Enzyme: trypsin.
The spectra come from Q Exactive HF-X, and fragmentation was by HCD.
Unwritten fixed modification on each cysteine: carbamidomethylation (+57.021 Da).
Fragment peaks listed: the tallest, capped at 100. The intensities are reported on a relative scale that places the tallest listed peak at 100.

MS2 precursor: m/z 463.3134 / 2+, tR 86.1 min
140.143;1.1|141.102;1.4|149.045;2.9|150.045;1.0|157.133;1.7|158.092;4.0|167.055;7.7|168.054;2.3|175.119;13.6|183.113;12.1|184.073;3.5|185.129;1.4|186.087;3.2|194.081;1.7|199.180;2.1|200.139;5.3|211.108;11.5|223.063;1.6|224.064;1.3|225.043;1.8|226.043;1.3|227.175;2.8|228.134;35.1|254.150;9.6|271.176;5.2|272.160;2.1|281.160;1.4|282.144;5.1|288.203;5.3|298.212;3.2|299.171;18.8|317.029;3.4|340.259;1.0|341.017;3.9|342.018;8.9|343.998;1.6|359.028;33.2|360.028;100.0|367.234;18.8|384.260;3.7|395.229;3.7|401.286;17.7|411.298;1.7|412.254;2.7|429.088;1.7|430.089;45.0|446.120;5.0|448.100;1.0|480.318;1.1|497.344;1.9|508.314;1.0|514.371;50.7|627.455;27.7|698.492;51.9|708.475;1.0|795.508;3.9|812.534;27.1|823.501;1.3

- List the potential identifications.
  LNALLLLR
Reliability: near certain, 99%

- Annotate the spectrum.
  {"y6": 698.492, "y4": 514.371, "b2": 228.134, "y5": 627.455, "y7": 812.534, "b3": 299.171, "y3": 401.286, "y1": 175.119, "b2-NH3": 211.108, "y2": 288.203, "a2": 200.139, "a3": 271.176, "b3-NH3": 282.144, "y1-NH3": 158.092, "y7-NH3": 795.508, "y3-NH3": 384.260, "b4-NH3": 395.229, "internal NA": 186.087, "internal ALL": 298.212, "internal LL": 227.175, "b4": 412.254, "internal LL-CO": 199.180, "y4-NH3": 497.344, "internal ALLL": 411.298, "internal AL-CO": 157.133, "b3-H2O": 281.160, "internal AL": 185.129, "b5-NH3": 508.314, "internal LLL": 340.259}